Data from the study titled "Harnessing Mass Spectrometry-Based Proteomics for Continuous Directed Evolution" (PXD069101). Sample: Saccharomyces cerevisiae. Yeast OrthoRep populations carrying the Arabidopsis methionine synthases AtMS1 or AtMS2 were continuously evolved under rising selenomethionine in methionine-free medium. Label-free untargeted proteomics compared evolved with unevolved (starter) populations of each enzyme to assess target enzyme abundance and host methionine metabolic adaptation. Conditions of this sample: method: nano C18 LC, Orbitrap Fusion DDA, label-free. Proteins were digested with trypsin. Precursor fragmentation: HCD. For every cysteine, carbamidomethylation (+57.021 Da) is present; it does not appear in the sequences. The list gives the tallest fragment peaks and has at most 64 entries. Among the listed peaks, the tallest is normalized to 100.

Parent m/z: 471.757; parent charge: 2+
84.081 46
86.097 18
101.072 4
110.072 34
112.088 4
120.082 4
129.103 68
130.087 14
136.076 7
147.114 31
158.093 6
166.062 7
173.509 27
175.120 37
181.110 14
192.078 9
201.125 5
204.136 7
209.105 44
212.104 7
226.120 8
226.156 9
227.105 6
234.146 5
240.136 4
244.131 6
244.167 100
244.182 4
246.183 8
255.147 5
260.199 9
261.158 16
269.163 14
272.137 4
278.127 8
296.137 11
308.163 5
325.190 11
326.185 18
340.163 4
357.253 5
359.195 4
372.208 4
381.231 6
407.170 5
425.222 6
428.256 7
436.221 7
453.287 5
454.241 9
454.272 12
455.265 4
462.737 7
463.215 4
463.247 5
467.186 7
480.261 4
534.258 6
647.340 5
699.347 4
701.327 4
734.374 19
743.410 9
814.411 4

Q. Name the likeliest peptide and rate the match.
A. KLNDNNPK
Certainty: firm

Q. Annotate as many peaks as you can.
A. 84.081 (imm(K-NH3)), 86.097 (imm(L/I)), 129.103 (y1-H2O), 130.087 (y1-NH3), 147.114 (y1), 226.156 (y2-H2O), 244.167 (y2), 454.241 (y4-H2O), 463.247 (prec-NH3^2), 699.347 (b6), 701.327 (y6), 814.411 (y7)

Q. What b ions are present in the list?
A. b6.

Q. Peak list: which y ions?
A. y1, y2, y6 and y7.

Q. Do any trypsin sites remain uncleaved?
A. 1 missed, following K1.

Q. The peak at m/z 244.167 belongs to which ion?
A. It is y2 at m/z 244.167: the last 2 residues (PK), charge 1+.